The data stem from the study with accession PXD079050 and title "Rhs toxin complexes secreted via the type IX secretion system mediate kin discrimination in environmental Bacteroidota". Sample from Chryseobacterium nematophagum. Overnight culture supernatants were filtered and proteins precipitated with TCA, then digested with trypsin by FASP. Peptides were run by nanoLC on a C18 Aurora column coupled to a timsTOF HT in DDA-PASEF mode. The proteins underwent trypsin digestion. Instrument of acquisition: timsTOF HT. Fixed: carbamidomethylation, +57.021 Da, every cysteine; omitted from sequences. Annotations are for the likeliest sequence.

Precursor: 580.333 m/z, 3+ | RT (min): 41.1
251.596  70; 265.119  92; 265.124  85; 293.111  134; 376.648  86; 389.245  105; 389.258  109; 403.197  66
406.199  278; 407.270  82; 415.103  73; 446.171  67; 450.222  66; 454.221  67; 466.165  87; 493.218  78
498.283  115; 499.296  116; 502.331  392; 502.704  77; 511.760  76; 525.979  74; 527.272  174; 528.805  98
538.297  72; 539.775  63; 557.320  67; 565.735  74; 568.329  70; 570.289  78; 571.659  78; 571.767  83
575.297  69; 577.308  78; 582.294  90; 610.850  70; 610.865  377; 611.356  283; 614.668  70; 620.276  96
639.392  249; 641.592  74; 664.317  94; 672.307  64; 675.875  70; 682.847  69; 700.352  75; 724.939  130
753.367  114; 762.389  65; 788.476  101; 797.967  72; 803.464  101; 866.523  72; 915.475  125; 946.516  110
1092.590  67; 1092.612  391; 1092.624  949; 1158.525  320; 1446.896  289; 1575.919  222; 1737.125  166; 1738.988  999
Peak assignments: 389.245: y3; 502.331: y4; 639.392: y5; 866.523: y7; 498.283: y8++; 1092.612: y9; 610.865: y10++; 1446.896: y12; 1575.919: y13; 788.476: y13++; 525.979: y13+++; 293.111: b2; 406.199: b3; 675.875: b11++; 538.297: y9-NH3++; 265.119: a2; 1738.988: parent
Assignment: YELIKPENLHLITR
P(correct): 99%
Next best: none close
PTMs: none | Chemical formula: C80H131N21O22 | Monoisotopic mass: 1737.9778 Da | Explained intensity: 43% | Backbone bonds with an ion: 10 of 13 | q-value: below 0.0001 | Source protein: Pyrroline-5-carboxylate reductase (proC, A0A3M7TKY9) | Location: 22-35 | Measured neutral mass: 1737.977 Da | Order not fixed by the main ion series: N8-L9, I12-R14